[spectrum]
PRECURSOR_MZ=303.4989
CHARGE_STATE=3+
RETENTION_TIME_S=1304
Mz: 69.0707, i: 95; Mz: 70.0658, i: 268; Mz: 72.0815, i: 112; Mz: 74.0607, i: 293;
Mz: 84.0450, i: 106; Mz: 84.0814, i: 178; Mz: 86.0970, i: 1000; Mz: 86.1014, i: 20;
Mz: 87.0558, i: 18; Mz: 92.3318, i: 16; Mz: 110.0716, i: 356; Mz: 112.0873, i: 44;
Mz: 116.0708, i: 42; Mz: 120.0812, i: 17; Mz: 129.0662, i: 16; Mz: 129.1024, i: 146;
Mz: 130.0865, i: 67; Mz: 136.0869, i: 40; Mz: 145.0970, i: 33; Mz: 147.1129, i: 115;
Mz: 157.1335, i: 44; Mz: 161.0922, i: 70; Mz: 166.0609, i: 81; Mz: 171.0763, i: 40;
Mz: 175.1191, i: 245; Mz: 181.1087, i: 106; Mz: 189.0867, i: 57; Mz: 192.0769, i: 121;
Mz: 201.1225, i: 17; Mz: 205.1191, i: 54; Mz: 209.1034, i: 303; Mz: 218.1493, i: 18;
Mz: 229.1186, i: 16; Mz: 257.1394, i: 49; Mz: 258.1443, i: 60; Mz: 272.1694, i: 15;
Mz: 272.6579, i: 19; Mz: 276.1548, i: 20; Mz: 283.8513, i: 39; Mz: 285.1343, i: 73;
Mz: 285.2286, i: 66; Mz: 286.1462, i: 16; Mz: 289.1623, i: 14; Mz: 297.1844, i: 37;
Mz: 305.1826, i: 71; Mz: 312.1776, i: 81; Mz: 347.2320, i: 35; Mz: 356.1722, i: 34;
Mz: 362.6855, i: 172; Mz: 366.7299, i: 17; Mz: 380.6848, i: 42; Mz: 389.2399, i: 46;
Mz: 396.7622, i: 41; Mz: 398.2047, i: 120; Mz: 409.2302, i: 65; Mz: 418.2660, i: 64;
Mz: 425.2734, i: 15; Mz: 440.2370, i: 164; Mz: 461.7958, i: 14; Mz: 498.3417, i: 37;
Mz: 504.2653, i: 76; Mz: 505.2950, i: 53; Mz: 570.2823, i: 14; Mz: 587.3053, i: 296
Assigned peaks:
y1: 175.1191
y3: 440.2370
y4: 587.3053
y5++: 362.6855
y6++: 398.2047
y4-NH3: 570.2823
a2: 157.1335
AH-CO internal: 181.1087
AH internal: 209.1034
HF-CO internal: 257.1394
HF internal: 285.1343
AHF internal: 356.1722
immonium Q-NH3: 84.0450
immonium L/I: 86.0970
immonium H: 110.0716
immonium R-NH3: 112.0873
immonium F: 120.0812
Likeliest peptide: IAHFHQR (prob. 90%)
Chemical formula: C41H61N15O9; Matched intensity: 52%; Bond coverage: 5 of 6; Source protein: 2-amino-3-ketobutyrate coenzyme A ligase, mitochondrial (Gcat, O88986); Position in protein: 116-122; Protein's organism: Mus musculus; Stretches of unproven order: H5-Q6

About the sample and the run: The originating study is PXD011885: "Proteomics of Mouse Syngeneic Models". The sample was sourced from Mus musculus. Conditions of this sample: strain: 4T1; tumor type: breast cancer; extract: membrane-enriched fraction. Enzyme used for proteolysis: trypsin. Run on Q Exactive, fragmented with HCD.